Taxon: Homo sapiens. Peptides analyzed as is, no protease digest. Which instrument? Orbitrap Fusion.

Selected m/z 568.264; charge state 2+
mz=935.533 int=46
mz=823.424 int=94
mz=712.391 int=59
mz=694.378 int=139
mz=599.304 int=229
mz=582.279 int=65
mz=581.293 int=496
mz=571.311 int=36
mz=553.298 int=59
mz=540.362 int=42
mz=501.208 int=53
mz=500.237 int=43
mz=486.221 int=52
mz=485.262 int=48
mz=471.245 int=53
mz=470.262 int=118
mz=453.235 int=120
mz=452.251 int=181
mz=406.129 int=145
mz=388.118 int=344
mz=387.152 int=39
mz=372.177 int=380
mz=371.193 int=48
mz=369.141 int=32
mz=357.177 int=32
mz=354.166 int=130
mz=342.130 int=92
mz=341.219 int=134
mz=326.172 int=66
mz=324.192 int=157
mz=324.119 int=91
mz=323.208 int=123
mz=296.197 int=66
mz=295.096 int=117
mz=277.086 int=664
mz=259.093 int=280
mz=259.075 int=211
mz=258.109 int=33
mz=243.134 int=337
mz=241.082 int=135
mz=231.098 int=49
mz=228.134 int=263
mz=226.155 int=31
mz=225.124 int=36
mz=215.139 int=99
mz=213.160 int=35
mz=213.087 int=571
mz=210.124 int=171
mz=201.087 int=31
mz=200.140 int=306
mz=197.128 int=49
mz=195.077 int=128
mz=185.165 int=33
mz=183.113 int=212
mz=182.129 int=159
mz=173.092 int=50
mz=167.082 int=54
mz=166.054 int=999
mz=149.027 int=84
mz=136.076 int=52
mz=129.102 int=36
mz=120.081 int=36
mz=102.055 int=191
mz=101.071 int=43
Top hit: QVIEEIEEM[Oxidation], probability 0.99
Explained intensity: 69%
Backbone bonds with an ion: 7 of 8
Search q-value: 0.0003
Order not shown by the fragments: Q1-V2
What each peak is:
mz=935.533 int=46 "unknown"
mz=823.424 int=94 "b7-H2O"
mz=712.391 int=59 "b6"
mz=694.378 int=139 "b6-H2O"
mz=599.304 int=229 "b5"
mz=582.279 int=65 "b5-NH3"
mz=581.293 int=496 "b5-H2O"
mz=571.311 int=36 "a5"
mz=553.298 int=59 "unknown"
mz=540.362 int=42 "unknown"
mz=501.208 int=53 "unknown"
mz=500.237 int=43 "unknown"
mz=486.221 int=52 "unknown"
mz=485.262 int=48 "internal-IEEI"
mz=471.245 int=53 "internal-VIEE"
mz=470.262 int=118 "b4"
mz=453.235 int=120 "b4-NH3"
mz=452.251 int=181 "b4-H2O"
mz=406.129 int=145 "y3-H2O"
mz=388.118 int=344 "unknown"
mz=387.152 int=39 "unknown"
mz=372.177 int=380 "internal-IEE"
mz=371.193 int=48 "unknown"
mz=369.141 int=32 "unknown"
mz=357.177 int=32 "unknown"
mz=354.166 int=130 "internal-IEE-H2O"
mz=342.130 int=92 "unknown"
mz=341.219 int=134 "b3"
mz=326.172 int=66 "unknown"
mz=324.192 int=157 "b3-NH3"
mz=324.119 int=91 "unknown"
mz=323.208 int=123 "b3-H2O"
mz=296.197 int=66 "unknown"
mz=295.096 int=117 "y2"
mz=277.086 int=664 "y2-H2O"
mz=259.093 int=280 "internal-EE"
mz=259.075 int=211 "unknown"
mz=258.109 int=33 "unknown"
mz=243.134 int=337 "internal-IE"
mz=241.082 int=135 "internal-EE-H2O"
mz=231.098 int=49 "y2-CH4SO"
mz=228.134 int=263 "b2"
mz=226.155 int=31 "unknown"
mz=225.124 int=36 "internal-IE-H2O"
mz=215.139 int=99 "internal-IE-CO"
mz=213.160 int=35 "internal-VI"
mz=213.087 int=571 "unknown"
mz=210.124 int=171 "b2-H2O"
mz=201.087 int=31 "unknown"
mz=200.140 int=306 "a2"
mz=197.128 int=49 "unknown"
mz=195.077 int=128 "unknown"
mz=185.165 int=33 "internal-VI-CO"
mz=183.113 int=212 "unknown"
mz=182.129 int=159 "unknown"
mz=173.092 int=50 "unknown"
mz=167.082 int=54 "unknown"
mz=166.054 int=999 "y1"
mz=149.027 int=84 "unknown"
mz=136.076 int=52 "unknown"
mz=129.102 int=36 "unknown"
mz=120.081 int=36 "unknown"
mz=102.055 int=191 "imm(E)"
mz=101.071 int=43 "a1"